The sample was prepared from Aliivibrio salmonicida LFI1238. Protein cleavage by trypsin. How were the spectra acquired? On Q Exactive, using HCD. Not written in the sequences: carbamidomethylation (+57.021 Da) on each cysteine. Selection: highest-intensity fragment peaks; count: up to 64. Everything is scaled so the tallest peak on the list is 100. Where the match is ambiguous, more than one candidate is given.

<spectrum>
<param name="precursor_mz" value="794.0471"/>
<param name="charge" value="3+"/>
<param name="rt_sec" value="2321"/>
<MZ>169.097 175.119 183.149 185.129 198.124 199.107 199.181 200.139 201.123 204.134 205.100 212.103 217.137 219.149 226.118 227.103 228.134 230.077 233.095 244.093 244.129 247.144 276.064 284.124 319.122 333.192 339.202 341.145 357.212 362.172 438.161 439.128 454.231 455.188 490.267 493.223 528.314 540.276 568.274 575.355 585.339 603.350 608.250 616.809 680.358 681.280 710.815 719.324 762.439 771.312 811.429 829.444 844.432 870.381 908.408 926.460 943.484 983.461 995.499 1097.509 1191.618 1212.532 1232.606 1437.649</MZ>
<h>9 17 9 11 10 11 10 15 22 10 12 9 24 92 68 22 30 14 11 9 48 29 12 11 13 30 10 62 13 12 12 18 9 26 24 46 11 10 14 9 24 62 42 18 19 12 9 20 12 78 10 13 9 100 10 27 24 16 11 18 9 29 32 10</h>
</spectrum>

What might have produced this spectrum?
* FVDKLPENPQDNIVYDCWK - 0.99

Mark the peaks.
333.192 [y2], 493.223 [y3], 608.250 [y4], 771.312 [y5], 870.381 [y6], 983.461 [y7], 1097.509 [y8], 1212.532 [y9], 1437.649 [y11], 719.324 [y11^2], 247.144 [b2], 362.172 [b3], 490.267 [b4], 603.350 [b5], 829.444 [b7], 943.484 [b8], 710.815 [y11-NH3^2], 585.339 [b5-H2O], 811.429 [b7-H2O], 926.460 [b8-NH3], 219.149 [a2], 575.355 [a5], 198.124 [internal PQ-CO], 199.107 [internal PE-CO], 200.139 [internal NI-CO], 212.103 [internal NP], 226.118 [internal PQ], 227.103 [internal PE], 228.134 [internal NI], 230.077 [internal DN], 244.093 [internal EN], 244.129 [internal DK], 276.064 [internal DC], 341.145 [internal PEN], 357.212 [internal DKL], 439.128 [internal YDC], 454.231 [internal LPEN], 455.188 [internal NPQD], 568.274 [internal PQDNI], 681.280 [internal PENPQD]